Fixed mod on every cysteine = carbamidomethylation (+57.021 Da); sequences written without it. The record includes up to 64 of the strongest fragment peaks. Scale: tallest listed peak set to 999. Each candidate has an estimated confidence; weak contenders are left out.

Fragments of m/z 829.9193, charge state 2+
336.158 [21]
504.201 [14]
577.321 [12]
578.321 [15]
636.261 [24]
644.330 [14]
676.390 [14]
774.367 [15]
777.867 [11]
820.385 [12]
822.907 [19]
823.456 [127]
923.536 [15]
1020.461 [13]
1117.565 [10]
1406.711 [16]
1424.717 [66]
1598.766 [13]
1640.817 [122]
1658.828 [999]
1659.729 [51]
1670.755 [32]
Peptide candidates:
* YATGENTVFVDTK[+86.0368]K: tentative
Identified fragments: 1658.828 parent | 823.456 y6 | 1424.717 y12 | 636.261 b6 | 336.158 b3 | 1406.711 y12-H2O | 676.390 y5 | 504.201 b5-H2O | 577.321 y4

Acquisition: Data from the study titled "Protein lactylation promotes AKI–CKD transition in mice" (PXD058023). The biological material was derived from Mus musculus. Sample conditions: material: kidney. Peptides were produced with trypsin as the protease. Instrument for these spectra: timsTOF Pro. Fragments with a clear isotope pattern were recalculated as singly charged ions.